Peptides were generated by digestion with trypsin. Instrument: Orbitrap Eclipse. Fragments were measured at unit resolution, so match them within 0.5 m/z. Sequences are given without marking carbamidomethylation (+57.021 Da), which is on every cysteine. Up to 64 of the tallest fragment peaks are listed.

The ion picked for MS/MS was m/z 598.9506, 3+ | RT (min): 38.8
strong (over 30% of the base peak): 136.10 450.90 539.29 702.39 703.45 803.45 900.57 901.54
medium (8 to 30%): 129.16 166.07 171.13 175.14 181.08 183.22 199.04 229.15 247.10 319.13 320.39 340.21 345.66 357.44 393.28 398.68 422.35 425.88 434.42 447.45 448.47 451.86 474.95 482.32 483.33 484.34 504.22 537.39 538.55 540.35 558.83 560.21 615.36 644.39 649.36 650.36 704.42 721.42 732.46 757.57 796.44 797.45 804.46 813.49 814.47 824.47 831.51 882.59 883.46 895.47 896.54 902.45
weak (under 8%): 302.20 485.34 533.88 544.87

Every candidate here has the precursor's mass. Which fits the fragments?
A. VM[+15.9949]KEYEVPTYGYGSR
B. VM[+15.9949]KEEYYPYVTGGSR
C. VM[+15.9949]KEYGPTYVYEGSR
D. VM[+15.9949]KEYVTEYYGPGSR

The answer is A, VM[+15.9949]KEYEVPTYGYGSR. b and y ion matches: 14 for A, 6 for B, 5 for C and 5 for D.

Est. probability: 99%
Fragment assignments:
- 900.57: y8
- 450.90: y8++
- 702.39: y6
- 539.29: y5
- 803.45: y7
- 901.54: y8 M+1
- 136.10: immonium Y
- 703.45: y6 M+1
- 804.46: y7 M+1
- 796.44: b6
- 540.35: y5 M+1
- 649.36: b5-H2O
- 247.10: b2
- 895.47: b7
- 482.32: y4
- 797.45: b6 M+1
- 448.47: b7++
- 504.22: b4
- 319.13: y3
- 229.15: b2-H2O
- 175.14: y1
- 302.20: y3-NH3